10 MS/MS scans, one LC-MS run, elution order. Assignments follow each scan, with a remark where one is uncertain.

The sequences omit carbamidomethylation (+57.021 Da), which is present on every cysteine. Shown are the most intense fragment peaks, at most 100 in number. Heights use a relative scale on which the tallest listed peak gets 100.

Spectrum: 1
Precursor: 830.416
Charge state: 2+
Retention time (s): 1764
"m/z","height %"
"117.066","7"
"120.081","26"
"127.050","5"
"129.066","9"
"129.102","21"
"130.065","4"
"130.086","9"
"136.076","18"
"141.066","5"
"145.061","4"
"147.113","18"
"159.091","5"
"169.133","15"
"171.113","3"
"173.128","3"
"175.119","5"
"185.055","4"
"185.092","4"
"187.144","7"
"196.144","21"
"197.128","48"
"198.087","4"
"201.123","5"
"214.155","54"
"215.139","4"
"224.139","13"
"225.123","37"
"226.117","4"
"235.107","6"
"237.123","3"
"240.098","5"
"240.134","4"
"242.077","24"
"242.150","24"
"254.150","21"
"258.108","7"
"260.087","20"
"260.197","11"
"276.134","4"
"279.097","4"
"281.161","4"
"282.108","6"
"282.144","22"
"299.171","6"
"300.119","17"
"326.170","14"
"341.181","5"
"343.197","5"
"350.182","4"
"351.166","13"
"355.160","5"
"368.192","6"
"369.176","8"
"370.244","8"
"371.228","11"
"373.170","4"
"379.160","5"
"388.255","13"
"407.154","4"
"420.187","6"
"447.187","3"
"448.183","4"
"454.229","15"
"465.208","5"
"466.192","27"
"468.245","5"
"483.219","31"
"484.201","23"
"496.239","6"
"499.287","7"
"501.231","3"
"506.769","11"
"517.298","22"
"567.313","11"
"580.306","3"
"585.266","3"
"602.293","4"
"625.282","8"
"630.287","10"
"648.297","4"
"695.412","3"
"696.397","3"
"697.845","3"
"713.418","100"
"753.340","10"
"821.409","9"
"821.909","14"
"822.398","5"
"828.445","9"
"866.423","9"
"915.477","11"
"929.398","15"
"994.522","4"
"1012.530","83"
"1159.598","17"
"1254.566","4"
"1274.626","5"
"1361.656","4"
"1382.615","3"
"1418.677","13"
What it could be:
1. QLGSDFPSDPVEQLK 99%
Modified residues: none
Chemical formula: C73H114N18O26
Theoretical neutral mass: 1658.8152 Da
Bond coverage: 12 of 14
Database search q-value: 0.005
Observed mass: 1658.817 Da
Ion assignments:
117.066 internal GS-28
120.081 immonium F
127.050 internal GS-18
129.102 y1-18
130.086 y1-17
145.061 internal GS
147.113 y1
169.133 internal PV-28
171.113 internal LG
185.092 internal PS
197.128 internal PV
214.155 a2
224.139 b2-18
225.123 b2-17
240.098 internal EQ-18
242.077 internal GSD-18
242.150 b2
258.108 internal EQ
260.087 internal GSD
260.197 y2
281.161 b3-18
282.108 internal PSD-18
282.144 b3-17
299.171 b3
300.119 internal PSD
326.170 internal PVE
368.192 b4-18
369.176 b4-17
370.244 y3-18
371.228 y3-17
373.170 internal LGSD
388.255 y3
407.154 internal GSDF
447.187 internal SDFP
454.229 internal PVEQ
483.219 b5-18
484.201 b5-17
496.239 internal PSDPV
499.287 y4-18
501.231 b5
506.769 y9^2
517.298 y4
567.313 internal PVEQL
580.306 y10^2
625.282 internal PSDPVE
630.287 b6-18
648.297 b6
695.412 y6-18
696.397 y6-17
713.418 y6
821.409 parent-18^2
821.909 parent-18^2 isotope
828.445 y7
915.477 y8
929.398 b9-18
994.522 y9-18
1012.530 y9
1159.598 y10
1254.566 b12-18
1274.626 y11
1361.656 y12
1382.615 b13-18
1418.677 y13

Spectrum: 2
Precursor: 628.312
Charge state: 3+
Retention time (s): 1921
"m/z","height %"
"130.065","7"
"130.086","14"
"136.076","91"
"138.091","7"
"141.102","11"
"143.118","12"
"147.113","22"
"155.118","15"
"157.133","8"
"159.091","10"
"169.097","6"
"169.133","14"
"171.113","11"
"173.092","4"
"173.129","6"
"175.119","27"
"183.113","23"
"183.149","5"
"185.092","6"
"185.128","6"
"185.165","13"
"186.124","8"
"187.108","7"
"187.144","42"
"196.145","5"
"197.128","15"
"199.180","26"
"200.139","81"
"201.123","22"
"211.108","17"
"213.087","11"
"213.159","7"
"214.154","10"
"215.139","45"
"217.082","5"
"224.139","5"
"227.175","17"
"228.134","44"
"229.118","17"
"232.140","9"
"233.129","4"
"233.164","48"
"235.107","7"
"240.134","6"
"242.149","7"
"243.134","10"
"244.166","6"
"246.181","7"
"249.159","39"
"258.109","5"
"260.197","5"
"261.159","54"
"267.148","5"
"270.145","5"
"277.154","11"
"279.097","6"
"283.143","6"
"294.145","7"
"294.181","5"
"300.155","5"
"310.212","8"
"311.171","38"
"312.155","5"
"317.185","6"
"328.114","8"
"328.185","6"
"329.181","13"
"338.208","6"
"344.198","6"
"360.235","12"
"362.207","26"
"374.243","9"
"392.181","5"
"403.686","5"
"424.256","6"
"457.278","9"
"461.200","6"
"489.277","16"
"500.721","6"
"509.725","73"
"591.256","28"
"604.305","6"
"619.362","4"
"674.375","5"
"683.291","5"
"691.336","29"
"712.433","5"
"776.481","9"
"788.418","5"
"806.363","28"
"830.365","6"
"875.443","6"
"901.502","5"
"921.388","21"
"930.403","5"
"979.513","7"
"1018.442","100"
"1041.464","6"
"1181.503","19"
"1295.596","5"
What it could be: no reliable match
Observed mass: 1881.914 Da

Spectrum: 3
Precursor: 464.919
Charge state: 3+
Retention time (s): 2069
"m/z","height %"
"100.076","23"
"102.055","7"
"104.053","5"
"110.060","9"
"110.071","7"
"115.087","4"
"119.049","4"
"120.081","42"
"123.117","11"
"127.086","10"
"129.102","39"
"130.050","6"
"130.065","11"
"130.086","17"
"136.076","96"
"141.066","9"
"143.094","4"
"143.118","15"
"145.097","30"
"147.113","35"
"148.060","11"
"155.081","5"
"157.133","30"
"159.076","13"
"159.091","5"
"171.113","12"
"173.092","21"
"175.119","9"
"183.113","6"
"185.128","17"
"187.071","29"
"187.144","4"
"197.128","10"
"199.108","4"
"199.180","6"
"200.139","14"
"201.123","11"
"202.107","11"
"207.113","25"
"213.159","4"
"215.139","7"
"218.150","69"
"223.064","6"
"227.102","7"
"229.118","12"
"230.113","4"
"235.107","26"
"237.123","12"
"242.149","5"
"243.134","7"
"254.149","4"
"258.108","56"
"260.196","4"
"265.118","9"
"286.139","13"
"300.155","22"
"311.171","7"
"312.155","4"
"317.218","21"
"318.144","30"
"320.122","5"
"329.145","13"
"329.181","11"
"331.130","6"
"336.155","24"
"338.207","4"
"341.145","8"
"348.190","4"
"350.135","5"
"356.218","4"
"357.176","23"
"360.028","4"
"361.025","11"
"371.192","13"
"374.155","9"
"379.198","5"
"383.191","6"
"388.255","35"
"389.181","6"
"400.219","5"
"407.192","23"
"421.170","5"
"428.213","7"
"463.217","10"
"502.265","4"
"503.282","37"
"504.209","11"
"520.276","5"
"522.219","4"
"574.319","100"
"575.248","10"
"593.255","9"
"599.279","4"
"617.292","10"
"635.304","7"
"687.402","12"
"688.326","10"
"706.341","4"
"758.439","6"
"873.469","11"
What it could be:
1. ATYAIDAIADAVAK 99%
Modified residues: none
Chemical formula: C62H101N15O21
Theoretical neutral mass: 1391.7296 Da
Bond coverage: 12 of 13
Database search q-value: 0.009
Observed mass: 1391.735 Da
Ion assignments:
129.102 y1-18
130.086 y1-17
136.076 immonium Y
143.118 internal AV-28
145.097 a2
147.113 y1
155.081 b2-18
157.133 internal AI-28
159.076 internal DA-28
171.113 internal AV
173.092 b2
185.128 internal AI
187.071 internal DA
200.139 y2-18
201.123 y2-17
207.113 internal YA-28
218.150 y2
229.118 internal ID
235.107 internal YA
237.123 internal TY-28
242.149 internal AVA
258.108 internal ADA
265.118 internal TY
286.139 internal DAV
300.155 internal AID
317.218 y3
318.144 b3-18
336.155 b3
348.190 internal YAI
357.176 internal ADAV
371.192 internal AIDA
379.198 a4
388.255 y4
389.181 b4-18
407.192 b4
463.217 internal YAID
502.265 b5-18
503.282 y5
520.276 b5
574.319 y6
617.292 b6-18
635.304 b6
687.402 y7
688.326 b7-18
706.341 b7
758.439 y8
873.469 y9

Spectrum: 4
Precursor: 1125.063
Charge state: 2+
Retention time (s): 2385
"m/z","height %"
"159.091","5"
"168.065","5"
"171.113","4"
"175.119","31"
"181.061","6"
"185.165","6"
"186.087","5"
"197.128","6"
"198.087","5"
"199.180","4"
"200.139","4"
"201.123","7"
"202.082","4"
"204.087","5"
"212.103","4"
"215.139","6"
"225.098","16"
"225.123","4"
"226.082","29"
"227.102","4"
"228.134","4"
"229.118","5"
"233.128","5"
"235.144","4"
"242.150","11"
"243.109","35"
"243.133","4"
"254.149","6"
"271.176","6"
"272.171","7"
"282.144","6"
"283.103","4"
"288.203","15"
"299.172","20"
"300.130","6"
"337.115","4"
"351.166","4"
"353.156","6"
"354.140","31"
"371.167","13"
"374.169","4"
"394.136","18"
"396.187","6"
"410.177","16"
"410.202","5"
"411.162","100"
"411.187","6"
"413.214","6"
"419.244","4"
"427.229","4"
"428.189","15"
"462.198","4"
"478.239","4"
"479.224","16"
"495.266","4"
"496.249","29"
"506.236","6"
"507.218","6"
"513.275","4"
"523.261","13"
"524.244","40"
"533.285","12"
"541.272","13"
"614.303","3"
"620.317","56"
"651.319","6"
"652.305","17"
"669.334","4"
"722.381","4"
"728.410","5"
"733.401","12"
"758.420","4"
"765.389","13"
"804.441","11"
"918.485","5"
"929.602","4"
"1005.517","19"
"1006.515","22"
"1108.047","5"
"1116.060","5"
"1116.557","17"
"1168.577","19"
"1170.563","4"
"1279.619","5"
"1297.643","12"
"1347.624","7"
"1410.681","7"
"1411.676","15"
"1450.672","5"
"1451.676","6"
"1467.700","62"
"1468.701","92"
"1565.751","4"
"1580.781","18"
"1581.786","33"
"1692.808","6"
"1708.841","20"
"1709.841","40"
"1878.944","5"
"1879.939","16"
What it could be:
1. QNQGIQIGNQYSNALSNMLR 75%
2. something unlisted 25%
Observed mass: 2248.111 Da
Ion assignments:
171.113 internal GI
175.119 y1
186.087 internal QG
201.123 internal LS
202.082 internal SN
225.098 b2-18
226.082 b2-17
242.150 internal IQ
243.109 b2
271.176 y2-17
288.203 y2
299.172 internal QGI
300.130 internal NQG
353.156 b3-18
354.140 b3-17
371.167 b3
410.177 b4-18
411.162 b4-17
413.214 internal NQGI
419.244 y3
427.229 internal QGIQ
428.189 b4
513.275 a5
523.261 b5-18
524.244 b5-17
533.285 y4
541.272 b5
620.317 y5
651.319 b6-18
652.305 b6-17
669.334 b6
733.401 y6
765.389 b7-17
804.441 y7
918.485 y8
1005.517 y9
1006.515 y9 isotope
1116.060 parent-18^2
1168.577 y10
1279.619 y11-17
1410.681 y12
1450.672 y13-17
1451.676 y13-17 isotope
1467.700 y13
1468.701 y13 isotope
1580.781 y14
1581.786 y14 isotope
1708.841 y15
1709.841 y15 isotope
1878.944 y17

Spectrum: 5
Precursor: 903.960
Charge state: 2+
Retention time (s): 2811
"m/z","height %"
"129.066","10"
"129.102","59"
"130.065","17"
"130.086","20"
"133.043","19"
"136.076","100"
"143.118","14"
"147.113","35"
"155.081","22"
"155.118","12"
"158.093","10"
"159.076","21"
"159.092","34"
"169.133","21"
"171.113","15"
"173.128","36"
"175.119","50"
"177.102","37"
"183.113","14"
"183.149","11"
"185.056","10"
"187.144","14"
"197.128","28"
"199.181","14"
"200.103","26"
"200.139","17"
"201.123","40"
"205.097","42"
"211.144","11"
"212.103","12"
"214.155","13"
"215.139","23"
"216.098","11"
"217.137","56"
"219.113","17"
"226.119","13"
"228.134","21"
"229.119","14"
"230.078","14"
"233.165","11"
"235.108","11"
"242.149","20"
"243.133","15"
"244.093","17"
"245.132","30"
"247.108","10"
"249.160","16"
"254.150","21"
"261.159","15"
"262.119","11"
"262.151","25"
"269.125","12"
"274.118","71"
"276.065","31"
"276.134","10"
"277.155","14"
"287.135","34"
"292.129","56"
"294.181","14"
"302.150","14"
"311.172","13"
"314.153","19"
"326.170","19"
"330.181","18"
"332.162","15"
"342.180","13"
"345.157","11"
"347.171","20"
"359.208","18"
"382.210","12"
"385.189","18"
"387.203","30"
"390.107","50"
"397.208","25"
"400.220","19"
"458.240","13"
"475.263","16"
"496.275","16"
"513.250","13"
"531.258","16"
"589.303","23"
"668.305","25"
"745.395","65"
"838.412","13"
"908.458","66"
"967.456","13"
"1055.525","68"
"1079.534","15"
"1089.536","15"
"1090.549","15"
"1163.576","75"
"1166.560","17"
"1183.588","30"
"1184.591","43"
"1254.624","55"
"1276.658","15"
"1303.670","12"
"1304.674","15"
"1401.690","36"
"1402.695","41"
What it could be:
1. GFSIFAQFYGVNNVSR with an M+1 precursor 99%
Modified residues: none
Chemical formula: C84H120N22O23
Theoretical neutral mass: 1804.8897 Da
Bond coverage: 12 of 15
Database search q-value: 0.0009
Observed mass: 1805.905 Da (M+1 peak)
Ion assignments:
136.076 immonium Y
158.093 y1-17
175.119 y1
177.102 a2
205.097 b2
262.151 y2
274.118 b3-18
292.129 b3
347.171 internal FAQ
387.203 b4-18
458.240 y4-17
475.263 y4
589.303 y5
745.395 y7
908.458 y8
1055.525 y9
1166.560 y10-17
1183.588 y10
1184.591 y10 isotope
1254.624 y11
1401.690 y12
1402.695 y12 isotope

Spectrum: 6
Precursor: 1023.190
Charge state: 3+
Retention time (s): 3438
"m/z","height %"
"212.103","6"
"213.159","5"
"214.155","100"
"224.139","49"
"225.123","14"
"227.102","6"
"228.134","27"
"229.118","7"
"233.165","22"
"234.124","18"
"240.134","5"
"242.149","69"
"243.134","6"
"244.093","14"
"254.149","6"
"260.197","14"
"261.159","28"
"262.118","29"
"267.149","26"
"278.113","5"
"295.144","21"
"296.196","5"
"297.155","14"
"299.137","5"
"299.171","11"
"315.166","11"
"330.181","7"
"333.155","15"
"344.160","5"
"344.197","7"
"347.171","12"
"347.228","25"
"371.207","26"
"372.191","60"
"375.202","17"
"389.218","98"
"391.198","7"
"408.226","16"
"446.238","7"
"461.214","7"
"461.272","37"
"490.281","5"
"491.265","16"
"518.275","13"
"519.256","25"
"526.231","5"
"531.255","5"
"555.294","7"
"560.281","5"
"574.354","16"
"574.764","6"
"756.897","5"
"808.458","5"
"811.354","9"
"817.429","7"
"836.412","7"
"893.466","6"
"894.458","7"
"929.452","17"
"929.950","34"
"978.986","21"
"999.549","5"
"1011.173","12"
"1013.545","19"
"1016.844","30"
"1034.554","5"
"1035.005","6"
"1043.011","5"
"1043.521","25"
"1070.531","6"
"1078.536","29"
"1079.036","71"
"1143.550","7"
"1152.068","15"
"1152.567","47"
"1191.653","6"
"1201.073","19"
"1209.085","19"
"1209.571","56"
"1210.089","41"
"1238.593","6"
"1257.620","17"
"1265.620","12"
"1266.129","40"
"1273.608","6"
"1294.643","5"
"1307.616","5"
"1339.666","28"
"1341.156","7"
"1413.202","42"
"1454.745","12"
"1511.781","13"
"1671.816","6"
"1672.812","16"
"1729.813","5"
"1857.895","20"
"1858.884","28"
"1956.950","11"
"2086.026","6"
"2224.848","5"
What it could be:
1. QLFFLNFAQVWCGTYRPEYAINSIK with an M+2 precursor 65%
2. QLFFLN(+0.98)FAQVWCGTYRPEYAINSIK with an M+1 precursor 30%
A deamidated peptide is hard to tell from a heavier isotope of the unmodified one.
Observed mass: 3066.548 Da (M+2 peak)
Ion assignments (top candidate):
214.155 a2
224.139 b2-18
225.123 b2-17
227.102 internal PE
228.134 internal LN
233.165 internal LF-28
234.124 internal NF-28
242.149 b2
260.197 y2
261.159 internal LF
262.118 internal NF
267.149 internal FF-28
295.144 internal FF
297.155 internal INS-18
299.171 internal AQV
315.166 internal INS
333.155 internal NFA
347.171 internal FAQ
347.228 y3
371.207 b3-18
372.191 b3-17
375.202 internal FLN
389.218 b3
408.226 internal LFF
446.238 internal LNFA
461.214 internal NFAQ
461.272 y4
518.275 b4-18
519.256 b4-17
574.354 y5
808.458 y7
836.412 y14^2
929.452 y15^2
929.950 y15^2 isotope
978.986 y16^2
1016.844 parent-17^3
1034.554 y9
1043.011 y17^2
1043.521 y17^2 isotope
1078.536 y18^2
1079.036 y18^2 isotope
1143.550 y19-17^2
1152.068 y19^2
1152.567 y19^2 isotope
1209.085 y20^2
1265.620 y21^2
1266.129 y21^2 isotope
1511.781 y13
1671.816 y14
1672.812 y14 isotope
1857.895 y15
1858.884 y15 isotope
1956.950 y16

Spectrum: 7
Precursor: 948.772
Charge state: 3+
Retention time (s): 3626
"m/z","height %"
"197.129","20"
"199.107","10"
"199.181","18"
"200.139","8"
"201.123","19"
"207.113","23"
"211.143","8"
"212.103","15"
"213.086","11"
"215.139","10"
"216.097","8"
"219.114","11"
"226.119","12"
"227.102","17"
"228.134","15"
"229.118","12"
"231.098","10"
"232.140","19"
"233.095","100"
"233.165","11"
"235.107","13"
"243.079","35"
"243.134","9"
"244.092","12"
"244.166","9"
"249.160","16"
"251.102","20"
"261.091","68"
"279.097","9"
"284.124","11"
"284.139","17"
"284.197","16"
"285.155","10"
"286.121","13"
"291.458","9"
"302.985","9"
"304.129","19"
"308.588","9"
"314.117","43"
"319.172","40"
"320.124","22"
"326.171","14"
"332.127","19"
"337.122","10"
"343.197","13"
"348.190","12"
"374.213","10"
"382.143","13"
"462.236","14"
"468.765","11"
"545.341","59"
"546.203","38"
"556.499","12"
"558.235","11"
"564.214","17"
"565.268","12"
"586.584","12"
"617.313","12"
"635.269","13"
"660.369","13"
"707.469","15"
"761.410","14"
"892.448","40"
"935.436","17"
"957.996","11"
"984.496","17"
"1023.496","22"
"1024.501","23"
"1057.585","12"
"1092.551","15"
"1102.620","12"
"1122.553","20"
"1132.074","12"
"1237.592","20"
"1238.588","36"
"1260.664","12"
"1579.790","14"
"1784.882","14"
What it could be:
1. EMAYSMYLAGFDVKDVMMTDLISGR with an M+1 precursor 99%
Modified residues: none
Chemical formula: C124H195N29O39S4
Theoretical neutral mass: 2842.3050 Da
Bond coverage: 12 of 24
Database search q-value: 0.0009
Observed mass: 2843.294 Da (M+1 peak)
Ion assignments:
201.123 internal IS
207.113 internal AY-28
229.118 internal DL
232.140 y2
233.095 a2
235.107 internal AY
243.079 b2-18
251.102 internal YS
261.091 b2
304.129 a3
314.117 b3-18
319.172 y3
320.124 internal GFD
332.127 b3
343.197 internal DVK
348.190 internal YLA
382.143 internal YSM
545.341 y5
564.214 b5-18
660.369 y6
761.410 y7
892.448 y8
984.496 y18^2
1023.496 y9
1024.501 y9 isotope
1237.592 y11
1238.588 y11 isotope
1579.790 y14

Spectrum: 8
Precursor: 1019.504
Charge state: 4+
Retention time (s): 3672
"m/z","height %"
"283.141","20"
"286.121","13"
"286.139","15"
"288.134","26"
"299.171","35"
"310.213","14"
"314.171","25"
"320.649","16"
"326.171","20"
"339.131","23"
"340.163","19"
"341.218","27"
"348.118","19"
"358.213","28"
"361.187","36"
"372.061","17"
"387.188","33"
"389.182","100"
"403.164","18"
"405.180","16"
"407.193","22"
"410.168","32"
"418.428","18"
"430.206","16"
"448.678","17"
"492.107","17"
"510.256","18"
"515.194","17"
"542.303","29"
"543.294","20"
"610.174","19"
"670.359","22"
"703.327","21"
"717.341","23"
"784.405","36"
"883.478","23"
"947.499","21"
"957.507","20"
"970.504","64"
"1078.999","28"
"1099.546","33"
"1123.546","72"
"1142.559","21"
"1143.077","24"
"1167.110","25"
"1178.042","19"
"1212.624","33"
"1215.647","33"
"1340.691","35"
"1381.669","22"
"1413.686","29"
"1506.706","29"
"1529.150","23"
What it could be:
1. TASFLGQPFIWCMLHNFGGNHGLFGALESVNQGPAAAR with an M+2 precursor 80%
2. something unlisted 20%
Observed mass: 4073.987 Da (M+2 peak)
Ion assignments:
283.141 internal GQP
299.171 internal LGQ
314.171 internal ALE
358.213 internal PFI
389.182 b4-18
407.193 b4
430.206 internal GQPF
542.303 y6
670.359 y7
784.405 y8
883.478 y9
970.504 y10
1099.546 y11
1123.546 y31^3
1142.559 y23^2
1212.624 y12
1340.691 y14

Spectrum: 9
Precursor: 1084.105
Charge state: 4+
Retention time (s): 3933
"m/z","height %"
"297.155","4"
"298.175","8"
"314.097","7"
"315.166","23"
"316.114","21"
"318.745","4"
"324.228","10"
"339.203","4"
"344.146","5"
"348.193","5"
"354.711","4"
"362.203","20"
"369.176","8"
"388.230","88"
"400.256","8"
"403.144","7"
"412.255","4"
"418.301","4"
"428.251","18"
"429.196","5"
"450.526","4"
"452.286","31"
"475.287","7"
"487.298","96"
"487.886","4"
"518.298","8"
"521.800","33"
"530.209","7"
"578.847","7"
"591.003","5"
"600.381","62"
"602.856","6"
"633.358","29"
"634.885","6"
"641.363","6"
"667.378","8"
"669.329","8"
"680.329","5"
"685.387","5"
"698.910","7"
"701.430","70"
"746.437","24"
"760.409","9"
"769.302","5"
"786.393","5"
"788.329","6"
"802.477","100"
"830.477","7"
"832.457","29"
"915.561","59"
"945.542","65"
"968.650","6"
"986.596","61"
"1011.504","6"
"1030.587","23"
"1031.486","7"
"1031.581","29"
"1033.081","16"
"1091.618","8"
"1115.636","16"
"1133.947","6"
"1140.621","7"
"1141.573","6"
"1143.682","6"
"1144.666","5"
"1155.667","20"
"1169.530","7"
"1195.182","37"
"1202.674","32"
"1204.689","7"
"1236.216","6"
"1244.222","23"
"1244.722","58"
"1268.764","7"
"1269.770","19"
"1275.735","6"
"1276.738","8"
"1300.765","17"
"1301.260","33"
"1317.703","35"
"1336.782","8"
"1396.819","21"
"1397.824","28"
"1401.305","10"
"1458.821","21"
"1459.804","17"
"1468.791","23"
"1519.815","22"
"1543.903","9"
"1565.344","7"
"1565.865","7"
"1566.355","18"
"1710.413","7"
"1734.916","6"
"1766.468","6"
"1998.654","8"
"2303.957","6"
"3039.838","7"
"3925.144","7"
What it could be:
1. ISNLKEFLPILQPAAESGRPLLVIAEDVDSEALTTLVVNR with an M+2 precursor 95%
2. ISNLKEFLPILQ(+0.98)PAAESGRPLLVIAEDVDSEALTTLVVNR with an M+1 precursor 5%
A deamidated peptide is hard to tell from a heavier isotope of the unmodified one.
Modified residues: none
Chemical formula: C194H324N50O61
Theoretical neutral mass: 4330.3788 Da
Bond coverage: 22 of 39
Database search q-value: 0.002
Observed mass: 4332.391 Da (M+2 peak)
Ion assignments (top candidate):
297.155 b3-18
315.166 b3
316.114 internal AED
324.228 internal LPI
339.203 internal LQP
344.146 internal EDV
369.176 internal PAAE
388.230 y3
400.256 a4
403.144 internal DSEA
428.251 b4
429.196 internal IAED
452.286 internal PILQ
487.298 y4
518.298 internal LKEF
521.800 b9^2
600.381 y5
634.885 b11^2
667.378 b6-18
685.387 b6
698.910 b12^2
701.430 y6
802.477 y7
832.457 b7
915.561 y8
945.542 b8
986.596 y9
1033.081 b19^2
1115.636 y10
1155.667 b10
1202.674 y11
1244.222 b23^2
1244.722 b23^2 isotope
1268.764 b11
1269.770 b11 isotope
1300.765 b24^2
1301.260 b24^2 isotope
1317.703 y12
1396.819 b12
1397.824 b12 isotope

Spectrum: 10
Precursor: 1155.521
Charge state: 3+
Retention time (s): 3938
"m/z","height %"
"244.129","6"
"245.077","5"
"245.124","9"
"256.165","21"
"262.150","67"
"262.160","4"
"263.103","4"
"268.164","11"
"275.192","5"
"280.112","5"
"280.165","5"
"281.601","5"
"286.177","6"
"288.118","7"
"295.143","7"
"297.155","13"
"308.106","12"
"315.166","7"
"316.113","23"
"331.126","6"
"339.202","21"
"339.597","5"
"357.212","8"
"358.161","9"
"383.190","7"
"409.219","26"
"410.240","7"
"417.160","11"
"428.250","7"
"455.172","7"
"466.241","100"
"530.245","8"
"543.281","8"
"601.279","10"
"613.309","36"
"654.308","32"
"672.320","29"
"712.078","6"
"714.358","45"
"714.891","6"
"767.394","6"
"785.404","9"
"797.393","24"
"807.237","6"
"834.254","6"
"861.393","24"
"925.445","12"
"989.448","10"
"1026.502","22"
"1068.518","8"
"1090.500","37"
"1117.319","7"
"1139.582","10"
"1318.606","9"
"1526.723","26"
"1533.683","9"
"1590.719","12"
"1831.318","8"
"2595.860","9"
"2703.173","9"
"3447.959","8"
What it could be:
1. AALTADEIATEADFFCFGTNDLTQM(+15.99)TFGFSR with an M+1 precursor 99%
Modified residues: oxidation on M25
Chemical formula: C152H223N37O52S2
Theoretical neutral mass: 3462.5384 Da
Bond coverage: 16 of 30
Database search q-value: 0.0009
Observed mass: 3463.541 Da (M+1 peak)
Ion assignments:
245.077 internal DE
245.124 y2-17
256.165 b3
262.150 y2
263.103 internal DF
268.164 internal ALT-18
280.112 internal FC-28
286.177 internal ALT
288.118 internal TAD
295.143 internal FF
308.106 internal FC
316.113 internal ADE
331.126 internal TND
339.202 b4-18
357.212 b4
358.161 internal DEI
409.219 y3
410.240 b5-18
417.160 internal TADE
428.250 b5
455.172 internal FFC
466.241 y4
543.281 b6
613.309 y5
654.308 b7-18
672.320 b7
714.358 y6
767.394 b8-18
785.404 b8
797.393 y7-64
861.393 y7
925.445 y8-64
989.448 y8
1026.502 y9-64
1068.518 b11-18
1090.500 y9
1139.582 y10-64
1318.606 y11
1526.723 y14-64
1590.719 y14

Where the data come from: enzyme=trypsin. Mass spectrometer Q Exactive, fragmentation HCD.